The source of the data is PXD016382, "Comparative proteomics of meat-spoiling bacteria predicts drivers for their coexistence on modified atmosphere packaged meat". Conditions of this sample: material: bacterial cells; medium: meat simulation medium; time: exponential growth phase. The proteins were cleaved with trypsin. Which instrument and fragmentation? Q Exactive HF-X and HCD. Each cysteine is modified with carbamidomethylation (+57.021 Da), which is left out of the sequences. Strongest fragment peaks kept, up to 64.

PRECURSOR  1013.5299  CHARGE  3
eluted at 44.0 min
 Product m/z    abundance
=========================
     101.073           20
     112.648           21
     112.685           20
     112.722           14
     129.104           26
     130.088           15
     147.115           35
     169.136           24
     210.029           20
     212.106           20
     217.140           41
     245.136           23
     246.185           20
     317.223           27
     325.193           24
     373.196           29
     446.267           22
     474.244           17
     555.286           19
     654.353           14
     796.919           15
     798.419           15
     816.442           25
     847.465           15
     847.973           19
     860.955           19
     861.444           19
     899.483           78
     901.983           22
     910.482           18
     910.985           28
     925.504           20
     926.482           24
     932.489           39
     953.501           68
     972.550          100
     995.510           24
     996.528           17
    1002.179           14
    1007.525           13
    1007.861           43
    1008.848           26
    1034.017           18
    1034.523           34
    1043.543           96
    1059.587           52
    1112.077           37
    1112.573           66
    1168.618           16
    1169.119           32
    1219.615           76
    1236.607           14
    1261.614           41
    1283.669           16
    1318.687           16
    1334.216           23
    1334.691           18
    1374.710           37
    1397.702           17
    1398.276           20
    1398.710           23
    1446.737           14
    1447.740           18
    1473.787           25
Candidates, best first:
1) LMQTTQLHPGELKDQVCSPGGTTIEAVK (confidence 99%)
PTMs: only the fixed ones
Theoretical neutral mass: 3037.5213 Da
Matched intensity: 63%
From protein: Pyrroline-5-carboxylate reductase (proC, A0A1D2LJ51)
Precursor neutral mass: 3037.568 Da
Peak assignments:
* 101.07 = immonium Q
* 129.10 = y1-H2O
* 130.09 = y1-NH3
* 147.12 = y1
* 212.11 = internal PGG
* 217.14 = a2
* 245.14 = b2
* 246.19 = y2
* 317.22 = y3
* 373.20 = b3
* 446.27 = y4
* 474.24 = b4
* 796.92 = b14²⁺
* 816.44 = b7
* 860.96 = b15²⁺
* 901.98 = y17²⁺
* 910.48 = b16²⁺
* 910.99 = b16²⁺ isotope
* 925.50 = a8
* 953.50 = b8
* 972.55 = y10
* 1007.53 = prec-H2O³⁺
* 1007.86 = prec-NH3³⁺
* 1034.02 = b18²⁺
* 1034.52 = b18²⁺ isotope
* 1043.54 = y20²⁺
* 1059.59 = y11
* 1112.08 = y21²⁺
* 1112.57 = y21²⁺ isotope
* 1168.62 = y22²⁺
* 1169.12 = y22²⁺ isotope
* 1219.62 = y12
* 1318.69 = y13
* 1446.74 = y14
* 1447.74 = y14 isotope